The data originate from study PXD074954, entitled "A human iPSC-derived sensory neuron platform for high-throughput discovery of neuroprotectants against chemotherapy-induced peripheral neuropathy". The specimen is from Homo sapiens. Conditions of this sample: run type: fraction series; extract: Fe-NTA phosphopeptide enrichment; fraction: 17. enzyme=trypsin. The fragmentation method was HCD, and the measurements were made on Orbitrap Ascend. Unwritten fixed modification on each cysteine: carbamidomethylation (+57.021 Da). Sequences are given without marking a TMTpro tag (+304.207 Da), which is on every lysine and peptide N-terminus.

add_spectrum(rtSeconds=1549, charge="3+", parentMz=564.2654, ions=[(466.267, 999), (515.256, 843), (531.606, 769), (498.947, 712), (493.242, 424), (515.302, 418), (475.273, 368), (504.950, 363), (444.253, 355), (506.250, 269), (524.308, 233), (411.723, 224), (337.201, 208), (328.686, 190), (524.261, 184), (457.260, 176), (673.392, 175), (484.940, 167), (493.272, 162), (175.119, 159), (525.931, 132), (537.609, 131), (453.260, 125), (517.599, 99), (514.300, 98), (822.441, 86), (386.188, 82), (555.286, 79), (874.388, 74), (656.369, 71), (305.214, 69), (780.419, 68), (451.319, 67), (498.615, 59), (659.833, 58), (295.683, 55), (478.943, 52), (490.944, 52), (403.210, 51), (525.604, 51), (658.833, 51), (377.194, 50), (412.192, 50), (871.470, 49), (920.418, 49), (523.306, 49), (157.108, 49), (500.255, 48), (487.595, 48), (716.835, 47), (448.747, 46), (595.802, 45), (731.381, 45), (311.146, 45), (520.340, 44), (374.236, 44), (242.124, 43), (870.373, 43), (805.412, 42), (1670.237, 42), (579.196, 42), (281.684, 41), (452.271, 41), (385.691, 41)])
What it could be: {"RET[Phospho]PS[Phospho]PRPMR": "very strong, 99%"}
Mods: phosphorylation on T3 and phosphorylation on S5; Formula: C58[13C]7H114N20[15N]2O24P2S; Monoisotopic mass: 1689.7748 Da; Error: -0.2 ppm; Backbone bonds with an ion: 6 of 9; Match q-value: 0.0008; From protein: Serine/arginine repetitive matrix protein 2 (SRRM2, Q9UQ35); Protein's organism: Homo sapiens; Neutral mass: 1689.774 Da
Matched peaks: y1 +R (175.119); y3 +PM (403.210); y5 +PR (656.369); y5^2+ (328.686); y6^2+ +S[Phospho] (412.192); y7 +P (920.418); b2^2+ +RE (295.683); b3^2+ +T[Phospho] (386.188); y1-H2O (157.108); y7-H3PO4 (822.441); y7-H3PO4^2+ (411.723); b3-H3PO4 (673.392); b3-H3PO4^2+ (337.201); b7-H3PO4^2+ (595.802); p-H3PO4^3+ (531.606); intact tag (305.214)